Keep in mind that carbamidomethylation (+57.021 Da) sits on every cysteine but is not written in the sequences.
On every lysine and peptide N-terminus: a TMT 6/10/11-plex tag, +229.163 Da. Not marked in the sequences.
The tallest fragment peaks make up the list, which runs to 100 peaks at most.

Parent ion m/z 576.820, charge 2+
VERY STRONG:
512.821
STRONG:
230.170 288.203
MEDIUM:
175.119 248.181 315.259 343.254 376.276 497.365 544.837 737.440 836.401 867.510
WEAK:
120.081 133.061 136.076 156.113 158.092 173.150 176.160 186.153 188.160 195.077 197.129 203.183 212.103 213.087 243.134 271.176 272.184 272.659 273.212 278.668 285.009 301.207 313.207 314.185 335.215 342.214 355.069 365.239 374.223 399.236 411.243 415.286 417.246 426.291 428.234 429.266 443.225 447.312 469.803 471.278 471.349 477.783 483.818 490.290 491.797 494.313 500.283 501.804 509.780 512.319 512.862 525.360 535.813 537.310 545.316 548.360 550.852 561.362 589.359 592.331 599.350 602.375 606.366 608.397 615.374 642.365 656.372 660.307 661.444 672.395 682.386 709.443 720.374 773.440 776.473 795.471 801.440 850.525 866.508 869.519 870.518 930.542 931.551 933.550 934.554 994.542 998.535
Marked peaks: {"158.092": "y1-NH3", "175.119": "y1", "230.170": "tag ion", "271.176": "y2-NH3", "288.203": "y2", "315.259": "a1", "343.254": "b1", "399.236": "y3-H2O", "417.246": "y3", "426.291": "b2-CH4SO", "490.290": "b2", "500.283": "y4-CH4SO", "525.360": "b3-CH4SO", "561.362": "a3", "589.359": "b3", "599.350": "y5-CH4SO", "672.395": "b4-CH4SO", "801.440": "b5-CH4SO"}
Interpretation: LM[+15.9949]VM[+15.9949]EIR
Match confidence: confident, 99%
Could also be: none close
Molecular formula: C46[13C]4H90N11[15N]O14S2
Taxon: Homo sapiens
Neutral mass: 1151.625 Da

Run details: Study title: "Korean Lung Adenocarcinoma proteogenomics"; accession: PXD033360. The origin of the sample is Homo sapiens. Sample details: material: lung tissue; clinical group: never-smoker lung adenocarcinoma without EGFR or ALK alteration; extract: tryptic peptides, high-pH reversed-phase fraction, global proteome; fraction: 9. The peptides come from proteins digested with trypsin. Instrument and fragmentation method: Q Exactive, HCD.